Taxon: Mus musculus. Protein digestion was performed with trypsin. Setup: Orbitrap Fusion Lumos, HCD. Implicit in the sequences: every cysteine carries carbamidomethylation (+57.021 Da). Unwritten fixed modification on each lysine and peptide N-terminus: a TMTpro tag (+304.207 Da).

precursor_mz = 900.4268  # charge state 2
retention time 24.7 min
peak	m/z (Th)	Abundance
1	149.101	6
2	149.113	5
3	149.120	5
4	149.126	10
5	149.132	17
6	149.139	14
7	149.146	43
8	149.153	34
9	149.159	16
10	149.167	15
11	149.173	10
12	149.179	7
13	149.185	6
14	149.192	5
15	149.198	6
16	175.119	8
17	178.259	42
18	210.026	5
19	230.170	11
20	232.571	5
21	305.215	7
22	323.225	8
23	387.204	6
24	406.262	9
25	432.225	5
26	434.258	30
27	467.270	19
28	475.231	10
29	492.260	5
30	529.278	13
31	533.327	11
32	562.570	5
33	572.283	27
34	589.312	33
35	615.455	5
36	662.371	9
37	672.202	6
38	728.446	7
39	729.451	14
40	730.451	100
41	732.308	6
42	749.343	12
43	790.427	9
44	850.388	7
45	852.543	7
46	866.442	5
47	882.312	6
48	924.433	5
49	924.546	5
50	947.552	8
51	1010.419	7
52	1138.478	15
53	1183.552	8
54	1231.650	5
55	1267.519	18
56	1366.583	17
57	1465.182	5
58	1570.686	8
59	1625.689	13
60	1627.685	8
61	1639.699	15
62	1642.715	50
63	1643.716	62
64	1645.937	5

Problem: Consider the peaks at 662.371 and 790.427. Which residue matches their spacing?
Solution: The gap comes to 128.056. The residue that fits is glutamine (Q), residue mass 128.059.

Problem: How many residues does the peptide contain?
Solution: Its length is 12 residues.

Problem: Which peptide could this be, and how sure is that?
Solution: EVEQCTCPPGYR
Match confidence: 0.99

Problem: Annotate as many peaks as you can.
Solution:
175.119 → y1 +R
492.260 → y4 +PGY
589.312 → y5 +P
749.343 → y6 +C
850.388 → y7 +T
1010.419 → y8 +C
1138.478 → y9 +Q
1267.519 → y10 +E
1366.583 → y11 +V
434.258 → b1 +E
533.327 → b2 +V
662.371 → b3 +E
790.427 → b4 +Q
475.231 → y4-NH3
572.283 → y5-NH3
732.308 → y6-NH3
406.262 → a1
305.215 → intact tag

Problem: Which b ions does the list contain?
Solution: b1, b2, b3 and b4.

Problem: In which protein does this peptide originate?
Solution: Basement membrane-specific heparan sulfate proteoglycan core protein (Hspg2, Q05793), residues 1122 to 1133.

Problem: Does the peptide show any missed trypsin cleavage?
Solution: Zero missed sites.